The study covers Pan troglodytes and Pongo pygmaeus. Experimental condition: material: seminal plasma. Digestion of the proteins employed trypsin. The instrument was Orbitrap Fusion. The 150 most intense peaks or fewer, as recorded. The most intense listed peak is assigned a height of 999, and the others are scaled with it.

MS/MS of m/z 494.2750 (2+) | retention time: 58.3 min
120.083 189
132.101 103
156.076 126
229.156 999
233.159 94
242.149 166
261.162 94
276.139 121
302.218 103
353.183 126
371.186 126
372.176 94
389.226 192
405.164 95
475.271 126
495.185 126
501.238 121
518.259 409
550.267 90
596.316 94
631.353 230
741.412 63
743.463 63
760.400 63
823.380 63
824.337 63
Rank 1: LFQELQPL, probability 0.99
PTMs: none
Calculated monoisotopic mass: 986.5437 Da
Explained intensity: 58%
Cleavages seen: 6 of 7
Organism: Pan troglodytes
Neutral mass: 986.535 Da
Stretches of unproven order: L1-F2
Matched peaks:
- y1 +L, 132.10
- y2 +P, 229.16
- b2 +LF, 261.16
- b3 +Q, 389.23
- b4 +E, 518.26
- b5 +L, 631.35
- b4-NH3, 501.24
- b6-H2O, 741.41
- imm F, 120.08